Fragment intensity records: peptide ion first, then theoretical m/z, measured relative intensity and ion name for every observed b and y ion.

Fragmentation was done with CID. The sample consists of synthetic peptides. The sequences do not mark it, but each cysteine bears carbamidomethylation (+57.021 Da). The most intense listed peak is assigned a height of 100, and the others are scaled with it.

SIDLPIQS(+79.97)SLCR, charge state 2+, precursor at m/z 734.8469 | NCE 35
- 316.150(40) = b3
- 335.150(6) = y2
- 415.665(3) = y6^2
- 429.234(20) = b4
- 448.234(4) = y3
- 472.207(10) = y7^2
- 520.733(44) = y8^2
- 526.287(3) = b5
- 535.266(5) = y4
- 577.275(39) = y9^2
- 634.789(28) = y10^2
- 639.371(17) = b6
- 691.331(9) = y11^2
- 702.264(24) = y5
- 767.430(2) = b7
- 830.323(4) = y6
- 934.428(3) = b8
- 943.407(6) = y7
- 1040.459(100) = y8
- 1134.544(1) = b10
- 1153.544(4) = y9
- 1268.570(4) = y10
- 1294.575(3) = b11

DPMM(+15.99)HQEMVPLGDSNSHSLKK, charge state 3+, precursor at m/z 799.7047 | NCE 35
- 450.749(22) = y8^2
- 475.324(11) = y4
- 508.685(17) = b8^2
- 536.773(11) = y10^2
- 558.220(17) = b9^2
- 606.746(6) = b10^2
- 612.383(11) = y5
- 641.841(100) = y12^2
- 691.799(11) = b12^2
- 699.415(11) = y6
- 756.896(28) = y14^2
- 885.323(6) = b7
- 893.366(17) = b16^2
- 900.490(17) = y8
- 961.895(83) = b17^2
- 1005.411(6) = b18^2
- 1015.517(11) = y9
- 1016.363(17) = b8
- 1027.493(22) = y18^2
- 1061.953(11) = b19^2
- 1072.538(28) = y10
- 1093.014(11) = y19^2
- 1115.432(44) = b9
- 1126.001(17) = b20^2
- 1185.622(11) = y11
- 1282.675(28) = y12

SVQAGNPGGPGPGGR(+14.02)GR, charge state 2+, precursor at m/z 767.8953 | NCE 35
- 232.140(8) = y2
- 315.166(18) = b3
- 386.203(13) = b4
- 412.728(10) = y9^2
- 441.239(10) = y10^2
- 443.225(10) = b5
- 459.279(9) = y4
- 489.765(100) = y11^2
- 516.300(2) = y5
- 546.786(13) = y12^2
- 557.268(19) = b6
- 575.297(27) = y13^2
- 610.816(37) = y14^2
- 613.353(13) = y6
- 652.329(3) = b15^2
- 654.321(9) = b7
- 670.374(4) = y7
- 674.845(24) = y15^2
- 711.342(16) = b8
- 724.379(11) = y16^2
- 824.449(11) = y9
- 865.416(8) = b10
- 881.470(7) = y10
- 922.438(32) = b11
- 978.523(25) = y11
- 1019.490(5) = b12
- 1076.512(15) = b13
- 1092.566(2) = y12
- 1133.533(15) = b14
- 1149.587(6) = y13
- 1220.624(5) = y14
- 1303.650(7) = b15
- 1348.683(2) = y15
- 1360.672(7) = b16

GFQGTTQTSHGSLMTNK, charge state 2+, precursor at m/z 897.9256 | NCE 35
- 261.156(4) = y2
- 333.156(4) = b3
- 362.203(30) = y3
- 390.177(4) = b4
- 491.225(6) = b5
- 493.244(32) = y4
- 523.239(1) = b10^2
- 538.264(4) = y10^2
- 592.273(4) = b6
- 595.265(3) = b12^2
- 602.293(4) = y11^2
- 606.328(19) = y5
- 651.807(3) = b13^2
- 652.817(11) = y12^2
- 693.360(24) = y6
- 703.341(17) = y13^2
- 717.328(4) = b14^2
- 720.331(7) = b7
- 731.851(79) = y14^2
- 750.381(100) = y7
- 767.851(7) = b15^2
- 795.881(35) = y15^2
- 821.379(9) = b8
- 824.873(8) = b16^2
- 869.415(17) = y16^2
- 887.440(46) = y8
- 908.411(2) = b9
- 974.472(71) = y9
- 1045.470(45) = b10
- 1075.520(85) = y10
- 1102.491(18) = b11
- 1189.523(23) = b12
- 1203.579(33) = y11
- 1302.607(42) = b13
- 1304.626(58) = y12
- 1405.674(18) = y13
- 1433.648(62) = b14
- 1462.695(41) = y14
- 1534.695(20) = b15
- 1590.754(1) = y15
- 1648.738(9) = b16

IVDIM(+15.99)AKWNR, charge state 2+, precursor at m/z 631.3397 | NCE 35
- 213.160(5) = b2
- 289.162(5) = y2
- 328.187(25) = b3
- 411.208(10) = y6^2
- 441.271(5) = b4
- 467.750(75) = y7^2
- 475.241(70) = y3
- 525.263(100) = y8^2
- 544.284(5) = b9^2
- 574.798(25) = y9^2
- 588.306(15) = b5
- 603.336(45) = y4
- 659.343(5) = b6
- 674.373(35) = y5
- 787.438(10) = b7
- 821.409(35) = y6
- 934.493(15) = y7
- 973.518(5) = b8
- 1049.520(45) = y8
- 1087.560(5) = b9

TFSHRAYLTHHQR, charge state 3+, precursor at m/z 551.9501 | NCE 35
- 175.119(3) = y1
- 220.622(22) = y3^2
- 249.123(6) = b2
- 289.151(10) = y4^2
- 303.178(7) = y2
- 339.675(5) = y5^2
- 350.680(3) = b6^2
- 396.217(5) = y6^2
- 432.212(10) = b7^2
- 440.236(30) = y3
- 473.214(3) = b4
- 477.749(1) = y7^2
- 488.754(13) = b8^2
- 513.267(4) = y8^2
- 539.277(7) = b9^2
- 577.295(19) = y4
- 591.318(3) = y9^2
- 607.807(8) = b10^2
- 629.315(2) = b5
- 659.847(19) = y10^2
- 676.336(4) = b11^2
- 678.343(15) = y5
- 700.353(3) = b6
- 703.363(100) = y11^2
- 740.366(8) = b12^2
- 776.898(3) = y12^2
- 791.427(5) = y6
- 863.416(3) = b7
- 954.490(2) = y7
- 976.500(5) = b8
- 1077.548(3) = b9
- 1214.607(2) = b10

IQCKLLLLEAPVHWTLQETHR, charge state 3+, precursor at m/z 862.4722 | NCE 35
- 271.638(3) = y4^2
- 312.178(2) = y2
- 402.181(9) = b3
- 413.226(6) = y3
- 491.810(2) = b8^2
- 530.276(5) = b4
- 535.773(4) = y8^2
- 542.268(4) = y4
- 556.331(1) = b9^2
- 591.849(1) = b10^2
- 604.302(17) = y9^2
- 640.376(1) = b11^2
- 643.360(11) = b5
- 653.836(2) = y10^2
- 670.327(10) = y5
- 689.910(2) = b12^2
- 702.363(37) = y11^2
- 737.881(98) = y12^2
- 756.444(18) = b6
- 758.439(16) = b13^2
- 783.411(12) = y6
- 802.402(29) = y13^2
- 851.479(9) = b14^2
- 869.528(7) = b7
- 884.458(28) = y7
- 902.003(3) = b15^2
- 915.487(52) = y15^2
- 958.545(4) = b16^2
- 972.029(75) = y16^2
- 982.612(11) = b8
- 1022.574(4) = b17^2
- 1028.571(67) = y17^2
- 1070.538(38) = y8
- 1087.096(6) = b18^2
- 1092.618(36) = y18^2
- 1111.654(23) = b9
- 1137.619(6) = b19^2
- 1172.633(100) = y19^2
- 1182.692(15) = b10
- 1206.149(7) = b20^2
- 1207.597(18) = y9
- 1279.744(1) = b11
- 1306.665(3) = y10
- 1378.813(6) = b12
- 1403.718(10) = y11
- 1474.755(5) = y12
- 1603.798(2) = y13
- 1716.882(2) = y14

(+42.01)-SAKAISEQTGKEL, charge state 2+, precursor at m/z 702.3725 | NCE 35
- 261.145(4) = y2
- 300.671(1) = b6^2
- 329.182(9) = b3
- 365.193(2) = b7^2
- 389.239(11) = y3
- 400.219(35) = b4
- 446.261(16) = y4
- 502.767(6) = y9^2
- 508.256(3) = b10^2
- 513.303(58) = b5
- 538.285(2) = y10^2
- 547.309(18) = y5
- 572.304(21) = b11^2
- 600.335(9) = b6
- 602.333(14) = y11^2
- 636.825(100) = b12^2
- 637.851(25) = y12^2
- 675.367(16) = y6
- 729.378(7) = b7
- 804.410(13) = y7
- 857.436(9) = b8
- 891.442(82) = y8
- 958.484(13) = b9
- 1004.526(42) = y9
- 1015.505(12) = b10
- 1075.563(47) = y10
- 1143.600(25) = b11
- 1203.658(2) = y11

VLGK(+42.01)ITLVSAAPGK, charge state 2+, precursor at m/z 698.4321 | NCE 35
- 204.134(3) = y2
- 213.160(4) = b2
- 270.181(2) = b3
- 301.187(87) = y3
- 372.224(35) = y4
- 422.250(1) = y9^2
- 433.789(4) = b8^2
- 440.287(43) = b4
- 443.261(15) = y5
- 477.305(3) = b9^2
- 478.792(4) = y10^2
- 512.824(3) = b10^2
- 530.293(55) = y6
- 553.371(45) = b5
- 563.845(13) = y11^2
- 592.356(31) = y12^2
- 625.379(5) = b13^2
- 629.362(45) = y7
- 648.898(15) = y13^2
- 654.419(20) = b6
- 742.446(20) = y8
- 767.503(24) = b7
- 843.493(99) = y9
- 866.571(40) = b8
- 953.603(47) = b9
- 956.578(100) = y10
- 1024.640(29) = b10
- 1095.677(91) = b11
- 1126.683(2) = y11
- 1183.704(30) = y12
- 1192.730(2) = b12
- 1249.751(16) = b13

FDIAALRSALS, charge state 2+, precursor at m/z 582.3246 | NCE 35
- 219.134(7) = y2
- 263.103(4) = b2
- 376.187(6) = b3
- 377.203(4) = y4
- 437.743(2) = b8^2
- 447.224(6) = b4
- 451.277(5) = y9^2
- 473.261(26) = b9^2
- 518.261(9) = b5
- 529.803(100) = b10^2
- 533.304(14) = y5
- 631.345(7) = b6
- 646.388(17) = y6
- 717.425(17) = y7
- 787.446(11) = b7
- 788.462(20) = y8
- 874.478(5) = b8
- 901.547(6) = y9
- 945.515(40) = b9
- 1058.599(4) = b10